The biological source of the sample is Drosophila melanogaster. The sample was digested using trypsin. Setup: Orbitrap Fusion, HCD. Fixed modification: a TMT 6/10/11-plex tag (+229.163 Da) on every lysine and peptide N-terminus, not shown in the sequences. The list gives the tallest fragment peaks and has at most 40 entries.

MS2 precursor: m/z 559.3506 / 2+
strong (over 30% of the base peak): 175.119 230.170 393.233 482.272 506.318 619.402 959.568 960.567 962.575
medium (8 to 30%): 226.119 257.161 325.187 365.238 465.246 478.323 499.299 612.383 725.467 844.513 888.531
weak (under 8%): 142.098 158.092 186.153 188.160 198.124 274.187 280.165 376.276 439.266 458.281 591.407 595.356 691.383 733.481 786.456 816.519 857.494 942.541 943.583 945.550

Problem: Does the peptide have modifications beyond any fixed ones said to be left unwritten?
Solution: No, none to report.

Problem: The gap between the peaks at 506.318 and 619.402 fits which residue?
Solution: That is a gap of 113.084, so it matches leucine or isoleucine (L/I) (residue mass 113.084).

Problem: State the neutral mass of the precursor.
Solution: Neutral mass: 1116.687 Da; formula: (m/z − 1.00728) × 2.

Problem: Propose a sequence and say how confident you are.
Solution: YLLPQVR
Estimated confidence: confident

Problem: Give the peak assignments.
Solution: 175.12 [y1], 274.19 [y2], 499.30 [y4], 612.38 [y5], 725.47 [y6], 393.23 [b1], 506.32 [b2], 619.40 [b3], 844.51 [b5], 943.58 [b6], 158.09 [y1-17], 257.16 [y2-17], 482.27 [y4-17], 595.36 [y5-17], 365.24 [a1], 478.32 [a2], 591.41 [a3], 816.52 [a5], 198.12 [int. PQ-28], 226.12 [int. PQ], 325.19 [int. PQV], 230.17 [intact tag]

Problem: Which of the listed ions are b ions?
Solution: b1, b2, b3, b5 and b6.